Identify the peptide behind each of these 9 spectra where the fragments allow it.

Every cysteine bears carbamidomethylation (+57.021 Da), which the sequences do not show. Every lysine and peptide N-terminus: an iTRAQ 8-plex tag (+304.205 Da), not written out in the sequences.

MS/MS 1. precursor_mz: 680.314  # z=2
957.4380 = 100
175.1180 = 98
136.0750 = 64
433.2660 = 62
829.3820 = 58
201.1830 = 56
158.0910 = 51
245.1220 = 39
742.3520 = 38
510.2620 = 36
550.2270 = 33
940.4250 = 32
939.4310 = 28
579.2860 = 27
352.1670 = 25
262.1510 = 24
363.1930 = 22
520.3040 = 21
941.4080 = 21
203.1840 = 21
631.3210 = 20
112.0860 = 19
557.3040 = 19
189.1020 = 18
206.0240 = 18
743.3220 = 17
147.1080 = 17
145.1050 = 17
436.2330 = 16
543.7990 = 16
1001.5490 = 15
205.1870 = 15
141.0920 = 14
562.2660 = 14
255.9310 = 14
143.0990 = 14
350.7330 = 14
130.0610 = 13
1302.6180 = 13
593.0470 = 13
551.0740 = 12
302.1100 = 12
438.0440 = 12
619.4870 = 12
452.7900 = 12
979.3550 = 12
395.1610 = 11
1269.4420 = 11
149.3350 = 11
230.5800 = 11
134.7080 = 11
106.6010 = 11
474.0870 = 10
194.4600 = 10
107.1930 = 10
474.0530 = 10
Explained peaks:
175.1180 y1
262.1510 y2
363.1930 y3
510.2620 y4
433.2660 b1
520.3040 b2
158.0910 y1-NH3
245.1220 y2-NH3
579.2860 y5-H3PO4
742.3520 y6-H3PO4
829.3820 y7-H3PO4
631.3210 prec-H3PO4++
112.0860 imm. R-NH3
136.0750 imm. Y
Peptide: QSYS(ph)FTSR
Confidence in the match: 0.99
Formula: C49[13C]7H87N15[15N]O21P
Bond coverage: 6 of 7

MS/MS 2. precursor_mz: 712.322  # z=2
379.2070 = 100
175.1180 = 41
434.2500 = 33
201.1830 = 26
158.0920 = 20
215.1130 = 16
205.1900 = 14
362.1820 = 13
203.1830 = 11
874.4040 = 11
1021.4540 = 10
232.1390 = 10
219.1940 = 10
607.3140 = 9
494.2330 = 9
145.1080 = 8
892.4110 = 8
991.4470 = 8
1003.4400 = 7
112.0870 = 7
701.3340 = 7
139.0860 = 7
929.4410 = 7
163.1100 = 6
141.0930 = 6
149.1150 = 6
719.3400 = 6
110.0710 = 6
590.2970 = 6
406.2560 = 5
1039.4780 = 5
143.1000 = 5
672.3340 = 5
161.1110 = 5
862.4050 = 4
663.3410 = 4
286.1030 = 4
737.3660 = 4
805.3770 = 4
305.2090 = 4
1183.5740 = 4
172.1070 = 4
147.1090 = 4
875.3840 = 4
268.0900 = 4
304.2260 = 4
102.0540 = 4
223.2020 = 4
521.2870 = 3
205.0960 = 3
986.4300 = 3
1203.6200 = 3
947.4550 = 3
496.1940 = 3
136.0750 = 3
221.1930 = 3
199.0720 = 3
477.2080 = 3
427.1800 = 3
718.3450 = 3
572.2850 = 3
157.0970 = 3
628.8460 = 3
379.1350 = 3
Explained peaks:
175.1180 y1
232.1390 y2
379.2070 y3
494.2330 y4
607.3140 y5
434.2500 b1
521.2870 b2
158.0920 y1-NH3
215.1130 y2-NH3
362.1820 y3-NH3
477.2080 y4-NH3
718.3450 y6-H2O
805.3770 y7-H3PO4
892.4110 y8-H3PO4
947.4550 b6-H3PO4
406.2560 a1
205.0960 internal-FG
102.0540 imm. E
112.0870 imm. R-NH3
305.2090 cleaved tag
Peptide: ESS(ph)EIDFGR
Confidence in the match: 0.98
Formula: C50[13C]7H91N15[15N]O24P
Bond coverage: 7 of 8
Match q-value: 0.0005

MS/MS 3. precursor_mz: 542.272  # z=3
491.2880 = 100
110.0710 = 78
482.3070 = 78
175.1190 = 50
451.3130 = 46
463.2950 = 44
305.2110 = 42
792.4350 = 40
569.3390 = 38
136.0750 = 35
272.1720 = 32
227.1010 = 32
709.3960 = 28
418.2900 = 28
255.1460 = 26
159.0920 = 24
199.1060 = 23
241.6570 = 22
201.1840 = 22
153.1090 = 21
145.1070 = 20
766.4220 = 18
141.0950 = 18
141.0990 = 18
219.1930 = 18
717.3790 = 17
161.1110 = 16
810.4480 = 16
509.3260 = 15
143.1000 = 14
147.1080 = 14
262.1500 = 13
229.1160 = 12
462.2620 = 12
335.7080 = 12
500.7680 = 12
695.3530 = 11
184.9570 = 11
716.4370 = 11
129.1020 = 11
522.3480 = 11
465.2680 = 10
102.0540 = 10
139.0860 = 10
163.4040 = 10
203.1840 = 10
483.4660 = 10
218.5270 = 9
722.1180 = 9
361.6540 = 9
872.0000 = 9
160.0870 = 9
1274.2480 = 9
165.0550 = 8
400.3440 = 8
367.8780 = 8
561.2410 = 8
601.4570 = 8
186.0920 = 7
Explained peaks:
175.1190 y1
272.1720 y2
482.3070 y4
241.6570 y4++
569.3390 y5
491.2880 b1
717.3790 b3
255.1460 y2-NH3
709.3960 y7-H3PO4
810.4480 y8-H3PO4
463.2950 a1
102.0540 imm. E
159.0920 imm. W
305.2110 cleaved tag
Peptide: WPETS(ph)ASPLPR
Confidence in the match: 0.80
Lower-ranked matches: WPETSAS(ph)PLPR - 0.15; WPET(ph)SASPLPR - 0.05
Positional isomers that this scan does not fully resolve.

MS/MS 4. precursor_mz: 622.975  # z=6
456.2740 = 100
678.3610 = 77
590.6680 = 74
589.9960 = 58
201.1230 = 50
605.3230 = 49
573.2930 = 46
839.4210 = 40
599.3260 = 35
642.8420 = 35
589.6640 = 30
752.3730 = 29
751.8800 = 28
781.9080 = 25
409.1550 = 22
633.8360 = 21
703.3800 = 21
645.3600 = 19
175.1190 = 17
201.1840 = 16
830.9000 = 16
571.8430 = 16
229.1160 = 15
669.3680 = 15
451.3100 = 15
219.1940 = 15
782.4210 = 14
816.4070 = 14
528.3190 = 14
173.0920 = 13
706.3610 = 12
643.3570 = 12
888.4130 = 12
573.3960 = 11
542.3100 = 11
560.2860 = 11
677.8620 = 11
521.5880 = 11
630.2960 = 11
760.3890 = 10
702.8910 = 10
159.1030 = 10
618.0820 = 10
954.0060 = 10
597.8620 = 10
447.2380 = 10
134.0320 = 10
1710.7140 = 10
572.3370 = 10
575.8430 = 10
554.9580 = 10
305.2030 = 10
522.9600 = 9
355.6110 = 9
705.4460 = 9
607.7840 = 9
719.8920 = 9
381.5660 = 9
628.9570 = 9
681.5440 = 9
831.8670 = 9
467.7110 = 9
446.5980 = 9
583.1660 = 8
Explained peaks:
175.1190 y1
830.9000 y11++
888.4130 y12++
630.2960 y13+++
599.3260 b5++
642.8420 b6++
678.3610 b7++
751.8800 b8++
528.3190 y6-H3PO4++
645.3600 y8-H3PO4++
781.9080 y11-H3PO4++
839.4210 y12-H3PO4++
633.8360 b6-H2O++
669.3680 b7-H2O++
Peptide: TKEDDSAM(ox)QVDIDGTDFSKS(ph)EHIR
Confidence in the match: 0.70
Lower-ranked matches: TKEDDSAM(ox)QVDIDGTDFS(ph)KSEHIR - 0.25
Positional isomers that this scan does not fully resolve.

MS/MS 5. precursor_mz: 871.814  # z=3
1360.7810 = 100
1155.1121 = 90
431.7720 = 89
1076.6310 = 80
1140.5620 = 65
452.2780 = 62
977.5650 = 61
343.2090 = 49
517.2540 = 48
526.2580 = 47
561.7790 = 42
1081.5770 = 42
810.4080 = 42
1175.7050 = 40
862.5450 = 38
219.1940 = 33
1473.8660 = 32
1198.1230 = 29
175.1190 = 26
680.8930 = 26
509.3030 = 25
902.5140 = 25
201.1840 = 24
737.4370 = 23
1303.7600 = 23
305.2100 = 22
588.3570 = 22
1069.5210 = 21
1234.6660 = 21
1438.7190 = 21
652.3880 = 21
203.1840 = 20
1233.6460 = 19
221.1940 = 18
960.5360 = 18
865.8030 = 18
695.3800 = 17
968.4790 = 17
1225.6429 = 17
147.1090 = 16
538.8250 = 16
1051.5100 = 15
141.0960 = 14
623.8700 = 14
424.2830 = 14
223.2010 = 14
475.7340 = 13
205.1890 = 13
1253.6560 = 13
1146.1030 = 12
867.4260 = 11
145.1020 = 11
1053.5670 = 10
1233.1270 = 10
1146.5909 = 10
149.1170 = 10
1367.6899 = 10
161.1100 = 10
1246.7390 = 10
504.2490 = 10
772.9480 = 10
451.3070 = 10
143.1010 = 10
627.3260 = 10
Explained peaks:
175.1190 y1
343.2090 y3
862.5450 y5
431.7720 y5++
977.5650 y6
1076.6310 y7
538.8250 y7++
1175.7050 y8
588.3570 y8++
1246.7390 y9
623.8700 y9++
1303.7600 y10
652.3880 y10++
1360.7810 y11
680.8930 y11++
1473.8660 y12
737.4370 y12++
772.9480 y13++
902.5140 y16++
1081.5770 y19++
452.2780 b1
509.3030 b2
695.3800 b3
810.4080 b4
867.4260 b5
968.4790 b6
1069.5210 b7
1140.5620 b8
1253.6560 b9
1367.6899 b11
1438.7190 b12
960.5360 y6-NH3
1051.5100 b7-H2O
424.2830 a1
1225.6429 a9
865.8030 prec-H2O+++
305.2100 cleaved tag
Peptide: FGWDGTTALGGAVVDSKPAR
Confidence in the match: 0.99
Formula: C103[13C]14H185N31[15N]2O34
Bond coverage: 17 of 19
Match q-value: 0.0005

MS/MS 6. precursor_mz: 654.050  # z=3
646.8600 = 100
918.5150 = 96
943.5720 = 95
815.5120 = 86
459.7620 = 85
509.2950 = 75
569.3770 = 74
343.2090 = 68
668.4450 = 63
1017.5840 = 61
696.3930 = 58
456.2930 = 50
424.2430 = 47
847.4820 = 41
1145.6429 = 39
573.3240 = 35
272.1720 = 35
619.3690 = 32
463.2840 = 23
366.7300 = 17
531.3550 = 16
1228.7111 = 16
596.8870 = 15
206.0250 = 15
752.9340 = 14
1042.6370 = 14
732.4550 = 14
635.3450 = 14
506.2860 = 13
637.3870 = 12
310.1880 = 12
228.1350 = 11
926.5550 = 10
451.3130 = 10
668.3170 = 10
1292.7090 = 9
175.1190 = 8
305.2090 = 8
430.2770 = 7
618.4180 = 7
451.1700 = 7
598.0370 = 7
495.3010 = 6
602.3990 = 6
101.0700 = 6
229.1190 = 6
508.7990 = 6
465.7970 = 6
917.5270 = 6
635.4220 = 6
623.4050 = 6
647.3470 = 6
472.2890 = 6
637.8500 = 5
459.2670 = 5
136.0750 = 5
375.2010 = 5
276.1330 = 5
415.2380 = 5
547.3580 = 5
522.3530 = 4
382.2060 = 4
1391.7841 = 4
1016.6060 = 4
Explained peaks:
175.1190 y1
272.1720 y2
343.2090 y3
456.2930 y4
569.3770 y5
668.4450 y6
815.5120 y7
943.5720 y8
472.2890 y8++
1042.6370 y9
1228.7111 y11
506.2860 b2
619.3690 b3
732.4550 b4
847.4820 b5
918.5150 b6
1017.5840 b7
1145.6429 b8
1292.7090 b9
1391.7841 b10
228.1350 internal-NL
229.1190 internal-LD
276.1330 internal-QF
375.2010 internal-VQF
101.0700 imm. Q
Peptide: SNLLDAVQFVLLAPR
Confidence in the match: 0.99
Formula: C83[13C]7H150N23[15N]O24
Bond coverage: 13 of 14
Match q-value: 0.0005

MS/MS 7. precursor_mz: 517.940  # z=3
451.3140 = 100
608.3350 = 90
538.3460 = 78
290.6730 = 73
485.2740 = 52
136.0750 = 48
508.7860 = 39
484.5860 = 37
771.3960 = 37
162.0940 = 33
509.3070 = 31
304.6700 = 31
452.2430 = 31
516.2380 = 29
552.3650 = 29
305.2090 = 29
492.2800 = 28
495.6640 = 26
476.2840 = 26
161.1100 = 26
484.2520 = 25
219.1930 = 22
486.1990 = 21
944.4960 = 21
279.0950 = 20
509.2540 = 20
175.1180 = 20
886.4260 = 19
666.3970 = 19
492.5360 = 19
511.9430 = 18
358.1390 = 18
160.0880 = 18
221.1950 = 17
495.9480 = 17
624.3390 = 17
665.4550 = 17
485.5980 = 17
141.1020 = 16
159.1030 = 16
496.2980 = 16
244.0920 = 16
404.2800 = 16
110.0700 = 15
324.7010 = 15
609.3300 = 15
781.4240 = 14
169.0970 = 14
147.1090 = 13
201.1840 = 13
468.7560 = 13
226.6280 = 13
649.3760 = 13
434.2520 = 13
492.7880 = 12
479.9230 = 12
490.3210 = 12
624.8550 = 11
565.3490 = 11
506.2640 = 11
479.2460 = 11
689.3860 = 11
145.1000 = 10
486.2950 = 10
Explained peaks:
451.3140 y1
538.3460 y2
666.3970 y3
781.4240 y4
944.4960 y5
452.2430 b1
608.3350 b3
771.3960 b4
886.4260 b5
649.3760 y3-NH3
324.7010 y3-H2O++
511.9430 prec-H2O+++
136.0750 imm. Y
305.2090 cleaved tag
Peptide: M(ox)GVYDQSK
Confidence in the match: 0.90
Formula: C53[13C]14H110N16[15N]2O21S
Bond coverage: 6 of 7
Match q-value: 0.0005

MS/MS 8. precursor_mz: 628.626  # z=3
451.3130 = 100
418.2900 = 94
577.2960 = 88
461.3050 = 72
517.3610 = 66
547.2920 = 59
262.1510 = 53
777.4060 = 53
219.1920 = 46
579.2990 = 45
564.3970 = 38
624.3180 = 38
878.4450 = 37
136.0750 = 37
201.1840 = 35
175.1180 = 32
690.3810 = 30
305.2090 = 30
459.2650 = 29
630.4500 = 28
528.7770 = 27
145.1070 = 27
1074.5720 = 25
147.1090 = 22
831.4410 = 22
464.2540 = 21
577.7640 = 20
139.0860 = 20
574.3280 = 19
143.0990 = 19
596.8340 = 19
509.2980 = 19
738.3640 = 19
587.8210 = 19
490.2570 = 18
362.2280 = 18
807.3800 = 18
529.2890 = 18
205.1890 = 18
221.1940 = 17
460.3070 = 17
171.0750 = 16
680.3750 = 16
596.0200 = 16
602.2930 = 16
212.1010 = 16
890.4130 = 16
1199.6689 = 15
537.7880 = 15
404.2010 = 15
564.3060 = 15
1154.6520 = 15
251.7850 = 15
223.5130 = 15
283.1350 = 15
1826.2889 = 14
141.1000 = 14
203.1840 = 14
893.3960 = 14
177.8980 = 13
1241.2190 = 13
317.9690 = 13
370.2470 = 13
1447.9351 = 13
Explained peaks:
175.1180 y1
262.1510 y2
490.2570 y4
577.2960 y5
690.3810 y6
777.4060 y7
878.4450 y8
362.2280 b1
509.2980 b2
624.3180 b3
738.3640 b4
807.3800 b5-H3PO4
305.2090 cleaved tag
Peptide: GFDNS(ph)TTSLSVESR
Confidence in the match: 0.95
Lower-ranked matches: GFDNST(ph)TSLSVESR - 0.05
Positional isomers that this scan does not fully resolve.
Formula: C68[13C]7H123N21[15N]O32P
Bond coverage: 11 of 13
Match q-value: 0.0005

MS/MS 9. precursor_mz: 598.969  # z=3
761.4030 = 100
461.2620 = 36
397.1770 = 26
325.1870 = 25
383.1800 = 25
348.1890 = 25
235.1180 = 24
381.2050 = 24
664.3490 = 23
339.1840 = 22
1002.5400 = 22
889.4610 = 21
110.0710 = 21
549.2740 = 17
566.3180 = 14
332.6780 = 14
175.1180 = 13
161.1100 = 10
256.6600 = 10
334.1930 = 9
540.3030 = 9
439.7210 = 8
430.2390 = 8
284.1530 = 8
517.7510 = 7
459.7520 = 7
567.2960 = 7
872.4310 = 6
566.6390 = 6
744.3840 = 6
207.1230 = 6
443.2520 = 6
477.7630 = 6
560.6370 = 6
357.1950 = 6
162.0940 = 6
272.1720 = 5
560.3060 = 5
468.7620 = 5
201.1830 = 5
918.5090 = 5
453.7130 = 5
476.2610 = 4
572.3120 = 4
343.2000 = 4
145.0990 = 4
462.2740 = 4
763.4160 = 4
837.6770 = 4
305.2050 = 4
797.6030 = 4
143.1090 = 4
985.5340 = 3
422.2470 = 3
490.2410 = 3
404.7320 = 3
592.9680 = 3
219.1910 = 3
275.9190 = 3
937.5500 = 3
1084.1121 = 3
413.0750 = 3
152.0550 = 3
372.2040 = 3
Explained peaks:
175.1180 y1
272.1720 y2
430.2390 y4
567.2960 y5
284.1530 y5++
664.3490 y6
332.6780 y6++
761.4030 y7
381.2050 y7++
889.4610 y8
1002.5400 y9
397.1770 b4++
517.7510 b6++
372.2040 y7-H2O++
872.4310 y8-NH3
461.2620 b2-H3PO4
348.1890 b4-H3PO4++
404.7320 b5-H3PO4++
468.7620 b6-H3PO4++
592.9680 prec-H2O+++
207.1230 internal-PH-CO
235.1180 internal-PH
476.2610 internal-PHLQ
490.2410 internal-PPHSA
110.0710 imm. H
Peptide: SS(ph)PHLQPPHSAPR
Confidence in the match: 0.60
Lower-ranked matches: S(ph)SPHLQPPHSAPR - 0.40
Positional isomers that this scan does not fully resolve.

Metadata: Sample origin: Phaeodactylum tricornutum. Enzymatic digestion was performed using trypsin. MS used: LTQ Orbitrap Velos.